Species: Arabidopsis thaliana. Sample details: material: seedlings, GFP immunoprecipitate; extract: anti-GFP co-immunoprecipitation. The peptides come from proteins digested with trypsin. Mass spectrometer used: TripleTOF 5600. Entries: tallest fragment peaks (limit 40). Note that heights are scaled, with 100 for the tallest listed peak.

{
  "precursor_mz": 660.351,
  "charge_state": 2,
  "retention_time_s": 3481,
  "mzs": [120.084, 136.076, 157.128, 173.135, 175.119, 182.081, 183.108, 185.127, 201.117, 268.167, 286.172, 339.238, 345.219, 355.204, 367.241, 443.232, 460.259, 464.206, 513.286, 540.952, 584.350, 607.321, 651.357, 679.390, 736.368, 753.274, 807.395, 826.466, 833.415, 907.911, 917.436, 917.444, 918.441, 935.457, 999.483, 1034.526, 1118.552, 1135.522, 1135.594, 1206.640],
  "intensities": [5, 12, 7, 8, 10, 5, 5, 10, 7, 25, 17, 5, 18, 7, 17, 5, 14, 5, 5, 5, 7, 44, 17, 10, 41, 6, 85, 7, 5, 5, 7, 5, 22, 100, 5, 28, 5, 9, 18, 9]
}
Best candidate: LATVQAEFDAVR
Certainty: very strong
Could also be: nothing close
Formula: C58H94N16O19
Monoisotopic mass: 1318.6881 Da
Explained intensity: 78%
Bond coverage: 9 of 11
Neutral mass: 1318.687 Da
Order not fixed by the main ion series: L1-A2, A10-V11
Interpreted peaks: 935.457 (y8+), 807.395 (y7+), 607.321 (y5+), 736.368 (y6+), 1034.526 (y9+), 268.167 (b3-H2O+), 918.441 (y8-NH3+), 345.219 (y3+), 1135.594 (y10+), 286.172 (b3+), 367.241 (b4-H2O+), 651.357 (precursor-H2O++), 460.259 (y4+), 175.119 (y1+), 185.127 (b2+), 584.350 (b6+), 443.232 (y4-NH3+), 917.444 (y8-H2O+), 1118.552 (y10-NH3+)